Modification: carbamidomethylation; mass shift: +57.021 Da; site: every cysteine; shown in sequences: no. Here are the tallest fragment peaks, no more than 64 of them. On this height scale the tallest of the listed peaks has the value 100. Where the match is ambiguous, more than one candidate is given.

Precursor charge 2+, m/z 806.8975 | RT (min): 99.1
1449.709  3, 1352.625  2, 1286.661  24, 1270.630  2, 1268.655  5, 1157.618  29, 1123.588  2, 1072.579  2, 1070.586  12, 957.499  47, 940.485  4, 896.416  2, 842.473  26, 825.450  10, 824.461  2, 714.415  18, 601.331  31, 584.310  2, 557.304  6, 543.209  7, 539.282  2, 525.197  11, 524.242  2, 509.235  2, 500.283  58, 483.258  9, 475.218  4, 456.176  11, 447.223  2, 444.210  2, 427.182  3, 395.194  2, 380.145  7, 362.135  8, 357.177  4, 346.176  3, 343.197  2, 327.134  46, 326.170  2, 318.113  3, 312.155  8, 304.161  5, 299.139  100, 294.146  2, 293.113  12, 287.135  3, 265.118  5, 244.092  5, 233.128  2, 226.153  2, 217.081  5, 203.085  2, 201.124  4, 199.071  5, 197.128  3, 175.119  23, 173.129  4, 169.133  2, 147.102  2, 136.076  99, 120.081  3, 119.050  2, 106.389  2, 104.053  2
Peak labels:
136.08: imm Y
169.13: int PV-CO
173.13: int SI-CO
175.12: y1
197.13: int PV
199.07: int ES-H2O
201.12: int SI
217.08: int ES
244.09: int DQ
265.12: int YE-CO
287.14: y2-NH3
293.11: int YE
299.14: a2
304.16: y2
326.17: int PVE
327.13: b2
343.20: int QLT
357.18: int IDQ
362.14: int YES-H2O
380.15: int YES
444.21: int SIDQ
456.18: b3
483.26: y4-NH3
500.28: y4
525.20: b4-H2O
543.21: b4
601.33: y5
714.42: y6
824.46: y7-H2O
825.45: y7-NH3
842.47: y7
957.50: y8
1070.59: y9
1157.62: y10
1268.66: y11-H2O
1286.66: y11
Match: YYESIDQLTPVER
Assignment confidence: very high, 99%
Alternatives: nothing close
Chemical formula: C72H109N17O25
Monoisotopic mass: 1611.7781 Da
Intensity explained: 89%
Bond coverage: 10 of 12
Observed mass: 1611.780 Da
Order taken from the database: P10-V11

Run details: Source species: Chlamydomonas reinhardtii. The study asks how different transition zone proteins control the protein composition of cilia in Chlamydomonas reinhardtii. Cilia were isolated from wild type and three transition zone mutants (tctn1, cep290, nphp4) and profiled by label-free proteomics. Recorded for this sample: strain: 21gr (CC-1690, mt+); genotype: wild type; material: cilia. Digestion: trypsin. Tandem mass spectra were obtained on Q Exactive HF by means of HCD fragmentation.